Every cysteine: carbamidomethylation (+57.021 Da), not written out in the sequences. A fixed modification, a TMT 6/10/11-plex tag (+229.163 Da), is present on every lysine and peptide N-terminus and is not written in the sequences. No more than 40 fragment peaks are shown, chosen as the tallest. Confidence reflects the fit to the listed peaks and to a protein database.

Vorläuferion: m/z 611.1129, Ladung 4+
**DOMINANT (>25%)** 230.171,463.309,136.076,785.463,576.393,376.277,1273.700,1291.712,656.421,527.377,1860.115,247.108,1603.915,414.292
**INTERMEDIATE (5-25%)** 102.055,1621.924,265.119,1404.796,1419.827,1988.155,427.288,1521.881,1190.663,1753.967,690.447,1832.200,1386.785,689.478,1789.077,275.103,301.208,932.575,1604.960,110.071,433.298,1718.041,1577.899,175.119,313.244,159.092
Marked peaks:
* 102.055 = immonium E
* 136.076 = immonium Y
* 230.171 = tag ion
* 301.208 = b1
* 376.277 = y1
* 414.292 = b2
* 463.309 = y2
* 527.377 = b3
* 576.393 = y3
* 656.421 = b4
* 689.478 = y4
* 785.463 = b5
* 1419.827 = b8
* 1603.915 = b10-18
* 1621.924 = b10
Best match: ALLEEYNKTTMLLSK (near certain)
PTMs: only the fixed ones | Molecular formula: C102[13C]12H192N21[15N]3O31S | Mass error: +0.2 ppm | Explained intensity: 60% | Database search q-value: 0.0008 | From protein: Dynactin subunit 3 (DCTN3, O75935) | Taxon: Homo sapiens | Residues whose order the peaks leave open: Y6-K8

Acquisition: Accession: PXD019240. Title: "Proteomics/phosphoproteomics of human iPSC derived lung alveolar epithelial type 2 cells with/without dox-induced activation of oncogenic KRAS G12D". The sample originates from Homo sapiens. Sample details: strain: iPSC line with NKX2-1 GFP and SFTPC tdTomato reporters; material: iPSC-derived alveolar epithelial type 2 cells; genotype: doxycycline-inducible KRAS G12D in AAVS1; extract: whole proteome; tmt mix: doxycycline vs vehicle. Protease for the digest: trypsin. The mass spectrometer was Q Exactive HF-X. Multiply charged fragments may be listed at their singly charged m/z, since the data were charge-deconvoluted.